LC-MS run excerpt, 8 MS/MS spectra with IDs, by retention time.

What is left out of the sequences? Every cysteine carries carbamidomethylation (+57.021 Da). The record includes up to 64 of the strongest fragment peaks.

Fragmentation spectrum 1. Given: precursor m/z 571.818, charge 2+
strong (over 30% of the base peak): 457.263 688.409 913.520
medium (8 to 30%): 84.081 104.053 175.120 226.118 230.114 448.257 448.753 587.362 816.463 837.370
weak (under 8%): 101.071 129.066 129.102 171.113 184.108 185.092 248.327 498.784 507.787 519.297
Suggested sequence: GATPQTGLK[+114.0429]R - very strong, 99%
Fragment matches:
457.263	y7²⁺
913.520	y7
688.409	y5
226.118	internal PQ
816.463	y6
448.257	y7-H2O²⁺
587.362	y4
230.114	b3
448.753	y7-NH3²⁺
175.120	y1
507.787	y8²⁺
498.784	y8-H2O²⁺
101.071	a2
129.066	b2
171.113	internal GL

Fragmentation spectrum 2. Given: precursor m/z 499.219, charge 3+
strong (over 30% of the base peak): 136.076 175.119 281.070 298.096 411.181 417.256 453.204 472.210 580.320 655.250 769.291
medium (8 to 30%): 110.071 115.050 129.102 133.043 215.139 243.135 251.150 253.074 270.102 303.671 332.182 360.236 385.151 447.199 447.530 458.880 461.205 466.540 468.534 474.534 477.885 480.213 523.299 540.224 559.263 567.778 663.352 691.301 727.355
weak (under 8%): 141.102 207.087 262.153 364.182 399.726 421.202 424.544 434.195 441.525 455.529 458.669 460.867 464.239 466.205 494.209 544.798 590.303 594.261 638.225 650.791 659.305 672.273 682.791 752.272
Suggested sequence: CHLEDNM[+15.9949]YK[+114.0429]R - very strong, 99%
Fragment matches:
298.096	b2
580.320	y3
175.119	y1
417.256	y2
769.291	b6
136.076	immonium Y
655.250	b5
411.181	b3
110.071	immonium H
477.885	prec-CH4SO³⁺
540.224	b4
270.102	a2
663.352	y4-CH4SO
133.043	a1
243.135	internal LE
727.355	y4
215.139	internal LE-CO
332.182	y4-CH4SO²⁺
251.150	internal HL
385.151	b6²⁺
659.305	y9-H2O²⁺
752.272	b6-NH3
364.182	y4²⁺
458.669	b7²⁺
421.202	y5²⁺

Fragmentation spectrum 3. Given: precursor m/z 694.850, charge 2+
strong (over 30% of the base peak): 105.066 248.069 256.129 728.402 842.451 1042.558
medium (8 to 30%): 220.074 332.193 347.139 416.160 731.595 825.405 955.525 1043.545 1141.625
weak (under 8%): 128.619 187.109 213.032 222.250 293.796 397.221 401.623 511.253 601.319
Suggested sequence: SCVSLNPGK[+114.0429]NAK - strong, 95%
Fragment matches:
728.402	y6
248.069	b2
1042.558	y9
842.451	y7
1141.625	y10
416.160	b4-H2O
347.139	b3
955.525	y8
332.193	y3
220.074	a2
397.221	internal PGK[+114.0429]
187.109	internal VS

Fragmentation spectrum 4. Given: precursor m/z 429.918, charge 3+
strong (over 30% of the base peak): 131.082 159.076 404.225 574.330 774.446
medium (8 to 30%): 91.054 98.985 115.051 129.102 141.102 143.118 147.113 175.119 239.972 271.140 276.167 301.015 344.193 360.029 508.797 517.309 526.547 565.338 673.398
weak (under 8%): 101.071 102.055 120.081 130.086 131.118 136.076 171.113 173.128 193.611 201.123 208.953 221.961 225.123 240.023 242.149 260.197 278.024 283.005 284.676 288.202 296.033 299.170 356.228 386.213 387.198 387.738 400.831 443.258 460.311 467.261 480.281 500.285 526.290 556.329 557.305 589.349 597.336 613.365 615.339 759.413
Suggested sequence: SAIK[+114.0429]TVGLQTR - very strong, 99%
Fragment matches:
574.330	y5
131.082	a2
404.225	y3
159.076	b2
774.446	y7
673.398	y6
175.119	y1
508.797	y8²⁺
517.309	y4
276.167	y2
143.118	internal GL-CO
565.338	y9²⁺
344.193	internal K[+114.0429]T
387.198	y3-NH3
173.128	internal TV-CO
299.170	b5-H2O²⁺
201.123	internal TV
242.149	internal LQ
101.071	immonium Q
443.258	internal K[+114.0429]TV
500.285	y4-NH3
356.228	internal IK[+114.0429]
171.113	internal GL
386.213	y3-H2O
597.336	b5-H2O
557.305	y5-NH3
193.611	y3-H2O²⁺

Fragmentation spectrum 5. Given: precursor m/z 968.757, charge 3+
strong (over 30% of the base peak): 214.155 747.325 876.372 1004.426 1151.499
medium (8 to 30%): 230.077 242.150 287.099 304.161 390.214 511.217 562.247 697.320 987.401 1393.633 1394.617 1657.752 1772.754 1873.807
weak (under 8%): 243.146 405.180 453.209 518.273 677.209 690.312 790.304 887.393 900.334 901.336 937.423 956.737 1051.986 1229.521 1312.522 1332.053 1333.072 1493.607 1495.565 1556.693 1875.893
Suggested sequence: QIGGDGM[+15.9949]QDITDTYK[+114.0429]FQEGQEEER - very strong, 99%
Fragment matches:
1151.499	y9
876.372	y7
747.325	y6
214.155	a2
1004.426	y8
562.247	y4
1873.807	y14
1393.633	y10
242.150	b2
304.161	y2
987.401	y8-NH3
511.217	b6-NH3
697.320	y10²⁺
1772.754	y13
390.214	internal K[+114.0429]F
287.099	internal GGDG
1657.752	y12
230.077	internal GGD
1556.693	y11
1229.521	b12-H2O
901.336	b9-NH3
1493.607	b14-H2O
937.423	y14²⁺
1332.053	y22²⁺
690.312	y5
453.209	b5-H2O
518.273	internal K[+114.0429]FQ

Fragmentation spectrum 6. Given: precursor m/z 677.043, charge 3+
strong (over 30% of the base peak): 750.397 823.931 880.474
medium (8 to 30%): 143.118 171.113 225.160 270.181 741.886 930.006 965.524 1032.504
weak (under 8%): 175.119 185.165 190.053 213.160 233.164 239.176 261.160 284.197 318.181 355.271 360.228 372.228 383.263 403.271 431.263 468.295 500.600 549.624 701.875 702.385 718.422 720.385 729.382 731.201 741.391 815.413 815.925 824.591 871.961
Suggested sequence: VAVLFPTLRPGGFQAHYR - strong, 90%
Fragment matches:
750.397	y13²⁺
823.931	y14²⁺
880.474	y15²⁺
171.113	b2
270.181	b3
930.006	y16²⁺
143.118	a2
741.886	y13-NH3²⁺
1032.504	y9
965.524	y17²⁺
213.160	internal VL
431.263	internal AVLF
185.165	internal VL-CO
383.263	b4
175.119	y1
284.197	internal AVL
815.413	y14-NH3²⁺
360.228	internal VLF
261.160	internal LF
741.391	y13-H2O²⁺
701.875	y12²⁺
233.164	internal LF-CO
871.961	y15-NH3²⁺
355.271	a4
468.295	internal PTLR

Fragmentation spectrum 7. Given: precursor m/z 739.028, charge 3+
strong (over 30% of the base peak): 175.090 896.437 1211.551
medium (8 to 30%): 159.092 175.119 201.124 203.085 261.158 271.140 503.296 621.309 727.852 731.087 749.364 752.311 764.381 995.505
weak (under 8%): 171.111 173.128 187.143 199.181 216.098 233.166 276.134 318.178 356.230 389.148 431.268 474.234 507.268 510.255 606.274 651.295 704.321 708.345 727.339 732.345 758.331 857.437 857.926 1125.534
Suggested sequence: AMEGIFIK[+114.0429]PGADLSTGHDEL - strong, 90%
Fragment matches:
1211.551	y12
175.090	a2
203.085	b2
503.296	internal FIK[+114.0429]
764.381	b14-NH3²⁺
606.274	y12²⁺
758.331	y7
727.339	y13²⁺
389.148	b4
318.178	internal GIF

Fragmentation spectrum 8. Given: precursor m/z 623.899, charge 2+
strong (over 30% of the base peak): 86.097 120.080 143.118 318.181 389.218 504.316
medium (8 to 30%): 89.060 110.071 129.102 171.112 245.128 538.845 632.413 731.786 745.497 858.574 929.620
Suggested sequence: GIFAIIKPFLK - very strong, 99%
Fragment matches:
120.080	immonium F
86.097	immonium L/I
504.316	y4
389.218	b4
318.181	b3
143.118	a2
745.497	y6
538.845	y9²⁺
929.620	y8
171.112	b2
129.102	y1-H2O
858.574	y7
632.413	y5
245.128	internal PF

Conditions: The specimen is from Mus musculus. Urea lysis, DTT reduction, iodoacetamide alkylation, trypsin digestion, C18 desalting, K-ε-GG antibody enrichment (PTMScan); nanoLC on 30 cm C18 column, Q Exactive Plus data-dependent top 10, positive mode. Experimental condition: material: macrophages; treatment: interleukin-4; extract: K-ε-GG ubiquitin remnant peptide enrichment. For digestion, trypsin was used. Fragmentation was carried out by HCD.